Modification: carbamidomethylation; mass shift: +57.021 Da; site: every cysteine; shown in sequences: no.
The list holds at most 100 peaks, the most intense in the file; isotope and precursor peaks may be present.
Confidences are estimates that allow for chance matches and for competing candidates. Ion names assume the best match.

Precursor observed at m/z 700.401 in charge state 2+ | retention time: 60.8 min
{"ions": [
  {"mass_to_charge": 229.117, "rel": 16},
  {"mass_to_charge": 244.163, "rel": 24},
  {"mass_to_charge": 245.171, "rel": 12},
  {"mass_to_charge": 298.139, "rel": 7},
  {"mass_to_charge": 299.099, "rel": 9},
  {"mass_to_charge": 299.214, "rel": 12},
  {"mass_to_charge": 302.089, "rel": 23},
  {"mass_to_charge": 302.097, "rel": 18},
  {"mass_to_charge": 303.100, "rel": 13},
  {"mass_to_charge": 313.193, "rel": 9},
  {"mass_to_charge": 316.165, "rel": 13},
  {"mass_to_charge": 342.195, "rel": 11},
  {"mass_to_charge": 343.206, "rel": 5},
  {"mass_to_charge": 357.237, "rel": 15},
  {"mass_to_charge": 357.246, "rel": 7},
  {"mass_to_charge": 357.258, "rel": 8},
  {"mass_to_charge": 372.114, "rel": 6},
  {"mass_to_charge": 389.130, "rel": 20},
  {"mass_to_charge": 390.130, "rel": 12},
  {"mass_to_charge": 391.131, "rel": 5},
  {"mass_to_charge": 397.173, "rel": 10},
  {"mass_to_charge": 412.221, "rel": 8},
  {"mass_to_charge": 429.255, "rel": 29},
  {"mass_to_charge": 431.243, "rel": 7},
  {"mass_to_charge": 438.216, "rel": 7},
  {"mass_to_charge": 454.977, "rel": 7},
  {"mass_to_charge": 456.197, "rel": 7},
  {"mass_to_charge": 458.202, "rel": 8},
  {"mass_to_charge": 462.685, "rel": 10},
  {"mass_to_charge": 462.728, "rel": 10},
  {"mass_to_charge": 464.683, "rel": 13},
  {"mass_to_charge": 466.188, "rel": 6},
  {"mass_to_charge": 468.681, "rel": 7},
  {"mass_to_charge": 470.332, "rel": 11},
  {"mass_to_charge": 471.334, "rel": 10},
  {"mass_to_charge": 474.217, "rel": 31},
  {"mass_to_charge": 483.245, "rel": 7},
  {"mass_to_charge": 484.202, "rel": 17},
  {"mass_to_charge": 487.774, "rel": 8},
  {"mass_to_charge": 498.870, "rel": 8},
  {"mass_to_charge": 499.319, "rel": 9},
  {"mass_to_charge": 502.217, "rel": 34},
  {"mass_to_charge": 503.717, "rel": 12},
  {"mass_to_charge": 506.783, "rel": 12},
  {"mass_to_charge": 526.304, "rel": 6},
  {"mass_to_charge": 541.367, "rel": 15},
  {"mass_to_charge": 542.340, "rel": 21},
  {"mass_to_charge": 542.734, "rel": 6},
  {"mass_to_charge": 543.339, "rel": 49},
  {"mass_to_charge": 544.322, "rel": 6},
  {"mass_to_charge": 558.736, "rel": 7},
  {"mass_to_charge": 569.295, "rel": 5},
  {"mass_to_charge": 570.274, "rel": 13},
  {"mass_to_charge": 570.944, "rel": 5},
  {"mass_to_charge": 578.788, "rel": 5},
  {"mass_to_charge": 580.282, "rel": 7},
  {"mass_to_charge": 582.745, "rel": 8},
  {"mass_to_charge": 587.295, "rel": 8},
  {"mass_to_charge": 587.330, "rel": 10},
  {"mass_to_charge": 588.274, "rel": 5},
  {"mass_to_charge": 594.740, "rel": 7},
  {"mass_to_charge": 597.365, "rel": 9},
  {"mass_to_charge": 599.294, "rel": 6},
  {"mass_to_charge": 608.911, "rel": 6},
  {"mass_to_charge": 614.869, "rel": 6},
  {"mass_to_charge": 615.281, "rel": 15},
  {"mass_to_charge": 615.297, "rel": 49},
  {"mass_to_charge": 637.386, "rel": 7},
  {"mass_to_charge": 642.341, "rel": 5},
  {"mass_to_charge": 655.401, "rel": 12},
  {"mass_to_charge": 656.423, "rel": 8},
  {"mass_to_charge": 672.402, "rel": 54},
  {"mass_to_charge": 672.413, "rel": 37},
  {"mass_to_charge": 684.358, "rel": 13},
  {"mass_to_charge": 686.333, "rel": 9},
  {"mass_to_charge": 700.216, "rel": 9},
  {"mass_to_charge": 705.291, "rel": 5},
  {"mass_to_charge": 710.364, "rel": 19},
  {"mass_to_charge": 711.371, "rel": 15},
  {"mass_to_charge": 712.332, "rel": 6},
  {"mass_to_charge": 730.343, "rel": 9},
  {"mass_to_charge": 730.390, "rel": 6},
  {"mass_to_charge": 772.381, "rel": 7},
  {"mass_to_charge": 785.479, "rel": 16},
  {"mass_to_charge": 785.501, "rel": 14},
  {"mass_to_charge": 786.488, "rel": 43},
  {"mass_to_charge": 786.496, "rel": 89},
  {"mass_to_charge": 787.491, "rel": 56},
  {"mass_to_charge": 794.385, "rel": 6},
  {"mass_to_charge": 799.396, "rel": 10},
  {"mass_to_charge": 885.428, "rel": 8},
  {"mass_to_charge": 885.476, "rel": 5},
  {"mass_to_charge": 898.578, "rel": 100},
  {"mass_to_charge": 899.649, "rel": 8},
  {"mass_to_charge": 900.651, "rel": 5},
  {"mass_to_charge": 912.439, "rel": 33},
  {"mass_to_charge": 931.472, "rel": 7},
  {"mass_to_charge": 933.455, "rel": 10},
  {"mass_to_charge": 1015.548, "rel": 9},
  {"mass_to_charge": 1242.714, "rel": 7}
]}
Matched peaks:
244.16 → y2 +PK
357.25 → y3 +L
470.33 → y4 +L
541.37 → y5 +A
672.41 → y6 +M
785.50 → y7 +L
898.58 → y8 +L
389.13 → b4
502.22 → b5 +L
615.30 → b6 +L
484.20 → b5-H2O
710.36 → b7-H2O
912.44 → b9-H2O
474.22 → a5
302.10 → int. ADD
429.26 → int. LLMA
711.37 → b7-H2O isotope
Call: SADDLLLMALLPK
Match confidence: almost certain
Competing matches: n/a
Mods: none
Formula: C63H110N14O19S
Theoretical neutral mass: 1398.7792 Da
Matched intensity: 33%
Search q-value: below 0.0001
Protein: Glycosyltransferase (CCNA_00466, A0A0H3C5G9)
Species: Caulobacter vibrioides
Termini: one end was not made by the enzyme
Order taken from the database: S1-D4, P12-K13

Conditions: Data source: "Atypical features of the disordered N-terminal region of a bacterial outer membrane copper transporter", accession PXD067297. Taxon: Caulobacter vibrioides NA1000. Experimental condition: strain: NA1000; medium: PYE. Proteolysis: trypsin. MS/MS acquired on timsTOF Pro.